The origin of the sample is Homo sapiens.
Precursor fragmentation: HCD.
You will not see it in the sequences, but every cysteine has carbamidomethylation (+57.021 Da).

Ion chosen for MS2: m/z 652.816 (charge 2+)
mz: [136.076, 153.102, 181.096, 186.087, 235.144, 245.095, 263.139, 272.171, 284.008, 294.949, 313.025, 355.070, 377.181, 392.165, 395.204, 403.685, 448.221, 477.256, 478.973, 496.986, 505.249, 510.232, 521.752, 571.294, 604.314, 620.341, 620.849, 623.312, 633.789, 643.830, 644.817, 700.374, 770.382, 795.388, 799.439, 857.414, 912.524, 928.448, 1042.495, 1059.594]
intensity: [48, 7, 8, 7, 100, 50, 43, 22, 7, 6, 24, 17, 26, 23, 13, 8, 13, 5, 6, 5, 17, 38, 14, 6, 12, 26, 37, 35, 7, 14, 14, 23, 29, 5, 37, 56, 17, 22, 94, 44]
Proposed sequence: YVNASFIDGYR [firm, 99%]
Theoretical neutral mass: 1303.6197 Da; Observed mass: 1303.617 Da; Order not fixed by the main ion series: Y1-V2, G9-R11
Peak assignments: y_3 395.204, y_4 510.232, y_5 623.312, y_6 770.382, y_7 857.414, y_8 928.448, y_9 1042.495, y_9^2 521.752, b_2 263.139, b_3 377.181, b_4 448.221, a_2 235.144, internal-NA 186.087, immonium Y 136.076